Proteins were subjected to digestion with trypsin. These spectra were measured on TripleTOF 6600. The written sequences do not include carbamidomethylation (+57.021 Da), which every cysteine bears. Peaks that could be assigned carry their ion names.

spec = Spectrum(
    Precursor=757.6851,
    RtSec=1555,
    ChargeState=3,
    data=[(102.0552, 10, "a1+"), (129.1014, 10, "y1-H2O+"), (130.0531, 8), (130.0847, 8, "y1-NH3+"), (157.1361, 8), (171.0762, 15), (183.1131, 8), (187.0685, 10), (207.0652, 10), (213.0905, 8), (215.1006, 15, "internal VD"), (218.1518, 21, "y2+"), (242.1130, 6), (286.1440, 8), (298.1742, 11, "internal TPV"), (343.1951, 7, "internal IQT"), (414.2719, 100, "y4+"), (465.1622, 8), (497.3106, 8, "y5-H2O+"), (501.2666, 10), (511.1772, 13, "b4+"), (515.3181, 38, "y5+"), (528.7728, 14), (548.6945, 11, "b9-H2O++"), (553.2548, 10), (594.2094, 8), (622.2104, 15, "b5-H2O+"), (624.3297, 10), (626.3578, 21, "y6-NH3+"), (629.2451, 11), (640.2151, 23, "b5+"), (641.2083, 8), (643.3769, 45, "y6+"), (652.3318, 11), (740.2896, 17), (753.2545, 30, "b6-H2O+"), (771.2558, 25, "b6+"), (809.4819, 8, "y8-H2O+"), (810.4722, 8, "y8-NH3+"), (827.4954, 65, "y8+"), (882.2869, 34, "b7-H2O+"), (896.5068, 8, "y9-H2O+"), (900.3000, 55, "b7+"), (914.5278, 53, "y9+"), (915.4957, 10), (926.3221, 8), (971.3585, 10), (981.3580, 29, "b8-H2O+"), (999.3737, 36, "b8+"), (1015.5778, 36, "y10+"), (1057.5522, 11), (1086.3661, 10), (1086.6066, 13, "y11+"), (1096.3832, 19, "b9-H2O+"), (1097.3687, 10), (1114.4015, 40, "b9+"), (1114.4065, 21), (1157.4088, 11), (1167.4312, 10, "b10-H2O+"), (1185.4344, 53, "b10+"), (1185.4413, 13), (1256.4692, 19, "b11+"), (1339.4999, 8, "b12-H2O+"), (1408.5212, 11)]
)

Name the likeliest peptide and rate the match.
EEDHEMEVDAATSAIQTPVAK
Reliability: 99%